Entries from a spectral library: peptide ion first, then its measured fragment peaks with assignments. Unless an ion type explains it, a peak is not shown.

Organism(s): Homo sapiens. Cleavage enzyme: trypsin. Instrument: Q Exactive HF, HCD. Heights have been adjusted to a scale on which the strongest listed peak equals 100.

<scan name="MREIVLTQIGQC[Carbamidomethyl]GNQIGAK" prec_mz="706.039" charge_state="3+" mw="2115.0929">
<x>129.102 130.086 147.113 200.139 242.150 275.171 388.255 413.236 629.344 687.377 742.426 825.464 843.474 847.408 958.439 971.533 975.470 976.485 1015.461 1032.488 1145.575</x>
<RelativeIntensity>85 34 69 58 35 61 23 16 56 48 51 17 20 73 18 91 18 22 16 100 23</RelativeIntensity>
<annotation>"y1-H2O" "y1-NH3" "y1" "y2-H2O" "internal IGA" "y3" "y4" "b7-H2O(2+)" "b5" "y7" "b6" "b7-H2O" "b7" "y8" "y9-NH3" "b8" "y9" "b18-H2O(2+)" "y10-NH3" "y10" "y11"</annotation>
</scan>
Est. probability: 0.99